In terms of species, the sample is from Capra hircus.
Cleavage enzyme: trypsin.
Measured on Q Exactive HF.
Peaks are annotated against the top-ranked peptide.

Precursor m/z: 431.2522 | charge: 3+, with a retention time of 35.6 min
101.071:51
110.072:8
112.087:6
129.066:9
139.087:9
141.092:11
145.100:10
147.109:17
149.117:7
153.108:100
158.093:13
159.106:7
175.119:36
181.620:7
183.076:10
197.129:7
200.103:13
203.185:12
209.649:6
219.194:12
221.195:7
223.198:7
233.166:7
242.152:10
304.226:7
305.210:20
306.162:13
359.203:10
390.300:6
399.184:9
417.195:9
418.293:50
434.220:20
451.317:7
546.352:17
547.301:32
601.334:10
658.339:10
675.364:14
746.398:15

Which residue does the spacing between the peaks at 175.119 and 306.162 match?
The separation is 131.043, consistent with methionine (M) at residue mass 131.040.

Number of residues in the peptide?
Its length is 8 residues.

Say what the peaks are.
[(101.071, "immonium Q"), (112.087, "immonium R-NH3"), (158.093, "y_1-NH3"), (175.119, "y_1"), (306.162, "y_2"), (390.300, "a_1"), (417.195, "y_3-NH3"), (418.293, "b_1"), (434.220, "y_3"), (546.352, "b_2"), (547.301, "y_4"), (658.339, "y_5-NH3"), (675.364, "y_5"), (746.398, "y_6")]

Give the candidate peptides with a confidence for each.
[iTRAQ8plex]-LQAQIQMR
Estimated probability: 0.99

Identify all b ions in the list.
b1 and b2.

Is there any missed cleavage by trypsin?
None.